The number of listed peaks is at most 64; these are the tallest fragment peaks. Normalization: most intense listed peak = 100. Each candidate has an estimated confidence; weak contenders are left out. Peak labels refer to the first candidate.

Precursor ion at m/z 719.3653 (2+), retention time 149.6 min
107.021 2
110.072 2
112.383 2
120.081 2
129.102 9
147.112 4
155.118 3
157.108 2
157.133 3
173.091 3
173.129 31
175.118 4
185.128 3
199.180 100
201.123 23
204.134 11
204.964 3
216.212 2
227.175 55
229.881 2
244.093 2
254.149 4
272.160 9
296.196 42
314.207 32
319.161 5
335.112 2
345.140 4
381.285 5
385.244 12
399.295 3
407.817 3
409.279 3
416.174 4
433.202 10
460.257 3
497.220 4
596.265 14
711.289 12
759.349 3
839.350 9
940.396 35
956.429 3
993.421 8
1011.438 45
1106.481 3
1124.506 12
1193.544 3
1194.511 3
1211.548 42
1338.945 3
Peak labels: 147.11 y_1+; 204.13 y_2+; 319.16 y_3+; 433.20 y_4+; 596.27 y_5+; 711.29 y_6+; 839.35 y_7+; 940.40 y_8+; 1011.44 y_9+; 1211.55 y_11+; 227.18 b_2+; 314.21 b_3+; 129.10 y_1-H2O+; 416.17 y_4-NH3+; 993.42 y_9-H2O+; 497.22 y_9-H2O++; 1193.54 y_11-H2O+; 296.20 b_3-H2O+; 409.28 b_4-H2O+; 199.18 a_2+; 157.13 internal IA-CO; 173.09 internal AT; 173.13 internal LS-CO; 185.13 internal IA; 201.12 internal LS; 244.09 internal QD; 254.15 internal SIA-H2O; 272.16 internal SIA; 345.14 internal TQD; 385.24 internal LSIA
Call: ILSIATQDYNDGK [confident]
Modifications: none
Chemical formula: C62H100N16O23
Calculated mass: 1436.7147 Da
Mass error: +0.9 ppm
Intensity explained: 89%
Bond coverage: 11 of 12
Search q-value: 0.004
Source protein: Metallo-beta-lactamase domain-containing protein (TRIADDRAFT_37642, B3RTI2)
Location: 460-472

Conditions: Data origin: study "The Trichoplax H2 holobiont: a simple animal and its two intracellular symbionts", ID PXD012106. Species: Trichoplax sp. H2. Recorded for this sample: material: whole animals. The sample was digested using trypsin. The mass spectrometer used was Q Exactive, with HCD as the fragmentation method.